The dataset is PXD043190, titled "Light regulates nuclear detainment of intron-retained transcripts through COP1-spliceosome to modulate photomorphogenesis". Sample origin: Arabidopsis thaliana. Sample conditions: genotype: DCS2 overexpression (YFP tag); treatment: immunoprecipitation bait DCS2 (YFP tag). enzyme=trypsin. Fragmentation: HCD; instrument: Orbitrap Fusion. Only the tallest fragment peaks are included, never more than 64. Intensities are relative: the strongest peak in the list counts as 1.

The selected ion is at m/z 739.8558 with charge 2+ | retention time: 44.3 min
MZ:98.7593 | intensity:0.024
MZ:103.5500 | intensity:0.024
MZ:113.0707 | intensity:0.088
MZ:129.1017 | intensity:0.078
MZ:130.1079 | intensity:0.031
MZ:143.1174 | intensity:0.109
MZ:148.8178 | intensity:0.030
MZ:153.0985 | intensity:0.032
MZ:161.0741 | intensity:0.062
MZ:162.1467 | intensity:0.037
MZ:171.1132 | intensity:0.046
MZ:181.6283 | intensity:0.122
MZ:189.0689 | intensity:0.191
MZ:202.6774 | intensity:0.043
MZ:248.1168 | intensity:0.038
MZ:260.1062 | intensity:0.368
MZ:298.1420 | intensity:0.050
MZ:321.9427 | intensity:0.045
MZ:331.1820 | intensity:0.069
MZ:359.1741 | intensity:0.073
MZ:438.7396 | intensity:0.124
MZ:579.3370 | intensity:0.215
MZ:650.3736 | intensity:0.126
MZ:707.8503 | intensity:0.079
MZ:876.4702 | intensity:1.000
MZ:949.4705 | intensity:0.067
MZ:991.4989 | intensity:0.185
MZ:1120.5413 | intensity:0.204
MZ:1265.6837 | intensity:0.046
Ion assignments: {"143.1174": "int. AV-CO", "161.0741": "a2", "171.1132": "int. AV", "189.0689": "b2", "260.1062": "b3", "298.1420": "int. PEA", "331.1820": "a4", "359.1741": "b4", "438.7396": "y8++", "579.3370": "y5", "650.3736": "y6", "876.4702": "y8", "991.4989": "y9", "1120.5413": "y10"}
Candidates:
1. GMAVEDPEAPHGLR (near certain, 99%)
Mods: none; Monoisotopic mass: 1477.6984 Da; Explained intensity: 78%; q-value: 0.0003; Stretches of unproven order: G1-M2, P7-E8, P10-R14